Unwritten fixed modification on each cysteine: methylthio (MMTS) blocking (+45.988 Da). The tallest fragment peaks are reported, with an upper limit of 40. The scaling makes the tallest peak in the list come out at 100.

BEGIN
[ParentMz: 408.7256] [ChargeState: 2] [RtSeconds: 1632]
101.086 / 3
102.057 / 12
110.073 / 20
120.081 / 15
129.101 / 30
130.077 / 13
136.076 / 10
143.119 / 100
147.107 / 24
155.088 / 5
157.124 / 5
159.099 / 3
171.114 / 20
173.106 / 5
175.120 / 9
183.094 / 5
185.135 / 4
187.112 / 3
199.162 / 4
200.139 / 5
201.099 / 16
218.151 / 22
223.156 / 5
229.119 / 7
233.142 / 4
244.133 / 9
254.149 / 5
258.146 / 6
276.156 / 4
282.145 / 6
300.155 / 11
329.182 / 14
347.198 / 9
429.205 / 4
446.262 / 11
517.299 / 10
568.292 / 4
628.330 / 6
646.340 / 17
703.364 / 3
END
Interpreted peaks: 129.101: y1-18; 143.119: a2; 171.114: b2; 200.139: y2-18; 218.151: y2; 229.119: int. VE; 282.145: b3-18; 300.155: b3; 329.182: y3-18; 347.198: y3; 446.262: y4; 517.299: y5; 628.330: y6-18; 646.340: y6
Candidates:
1) GIEAVEAK (very strong)
Theoretical neutral mass: 815.4389 Da
Error: -2.7 ppm
Order taken from the database: G1-I2, A7-K8

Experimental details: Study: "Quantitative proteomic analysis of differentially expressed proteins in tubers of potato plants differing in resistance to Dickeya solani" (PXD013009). Source organism: Solanum tuberosum. Recorded for this sample: material: tuber tissue. The protease used was trypsin. The instrument used was Q Exactive.